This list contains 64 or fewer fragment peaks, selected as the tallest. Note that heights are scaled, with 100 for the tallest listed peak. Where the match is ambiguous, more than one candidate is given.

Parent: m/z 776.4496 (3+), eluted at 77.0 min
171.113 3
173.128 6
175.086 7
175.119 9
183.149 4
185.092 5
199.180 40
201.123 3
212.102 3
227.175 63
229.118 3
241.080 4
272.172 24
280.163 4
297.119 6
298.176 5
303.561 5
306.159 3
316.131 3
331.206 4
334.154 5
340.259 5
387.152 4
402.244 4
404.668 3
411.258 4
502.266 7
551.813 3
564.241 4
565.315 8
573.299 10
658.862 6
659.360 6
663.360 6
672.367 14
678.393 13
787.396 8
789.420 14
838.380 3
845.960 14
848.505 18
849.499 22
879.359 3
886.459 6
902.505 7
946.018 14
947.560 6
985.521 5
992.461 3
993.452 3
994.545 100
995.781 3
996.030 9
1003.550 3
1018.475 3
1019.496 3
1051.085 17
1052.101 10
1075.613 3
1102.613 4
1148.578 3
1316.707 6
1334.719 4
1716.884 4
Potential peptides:
  LLLPSLISSRVYVVDVATEPR (firm, 99%)
Modifications: none; Molecular formula: C106H179N27O31; Theoretical neutral mass: 2326.3260 Da; Explained intensity: 63%; Bonds covered: 13 of 20; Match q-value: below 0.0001; Protein: Methanethiol oxidase (SELENBP1, Q2KJ32); Protein's organism: Bos taurus; Precursor neutral mass: 2326.327 Da; Residues the ladder does not order: S8-V13, T18-E19
Ion assignments: y1 (175.119); y2 (272.172); y4 (502.266); y5 (573.299); y6 (672.367); y7 (787.396); y8 (886.459); y14^2+ (789.420); y15^2+ (845.960); y16^2+ (902.505); y17^2+ (946.018); y18^2+ (994.545); y19^2+ (1051.085); b2 (227.175); b3 (340.259); a2 (199.180); internal-VA (171.113); internal-SL-28 (173.128); internal-PS (185.092); internal-SL (201.123); internal-LPS-18 (280.163); internal-LPS (298.176); internal-LLPS (411.258)
Probably mixed in: QGQYSPM(ox)AIEEQVAVIYAGVR, 3+, precursor 775.72. Ions: y3 (331.206); y4 (402.244); b5 (564.241); y6 (678.393); y8 (848.505)

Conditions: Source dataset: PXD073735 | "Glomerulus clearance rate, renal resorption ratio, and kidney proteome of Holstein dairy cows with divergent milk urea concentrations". Sample origin: Bos taurus. The sample: strain: German Holstein; material: kidney cortex and medulla; medium: total mixed ration, 15% crude protein. Protease for the digest: trypsin. Instrument of acquisition: Q Exactive HF.